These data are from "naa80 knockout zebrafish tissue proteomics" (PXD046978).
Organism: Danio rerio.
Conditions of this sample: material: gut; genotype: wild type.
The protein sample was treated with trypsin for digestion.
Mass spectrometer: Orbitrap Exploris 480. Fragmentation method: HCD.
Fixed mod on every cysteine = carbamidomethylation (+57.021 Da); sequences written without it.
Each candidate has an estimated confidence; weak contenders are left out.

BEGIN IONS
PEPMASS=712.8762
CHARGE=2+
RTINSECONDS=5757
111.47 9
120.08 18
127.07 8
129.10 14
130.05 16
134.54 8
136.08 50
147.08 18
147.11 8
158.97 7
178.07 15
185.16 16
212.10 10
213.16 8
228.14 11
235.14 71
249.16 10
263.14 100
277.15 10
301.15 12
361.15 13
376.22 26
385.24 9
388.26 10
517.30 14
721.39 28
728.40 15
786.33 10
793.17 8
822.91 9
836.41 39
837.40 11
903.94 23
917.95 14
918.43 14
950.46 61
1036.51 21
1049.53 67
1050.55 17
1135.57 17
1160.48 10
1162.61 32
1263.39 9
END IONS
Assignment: VYIVNDGFEGLAK
Certainty: 99%
Close rivals: nothing close
Mods: none | Theoretical neutral mass: 1423.7347 Da | Source protein: ATP-dependent 6-phosphofructokinase (pfkla, E7F9M6) | Position in protein: 432-444 | Observed mass: 1423.738 Da | Residues whose order the peaks leave open: V1-Y2, G7-F8, G10-A12
Fragment ions: 147.11: y1 | 388.26: y4 | 517.30: y5 | 721.39: y7 | 836.41: y8 | 950.46: y9 | 1049.53: y10 | 1162.61: y11 | 263.14: b2 | 376.22: b3 | 129.10: y1-H2O | 235.14: a2 | 185.16: int IV-CO | 213.16: int IV | 249.16: int YI-CO | 277.15: int YI | 120.08: F immonium | 136.08: Y immonium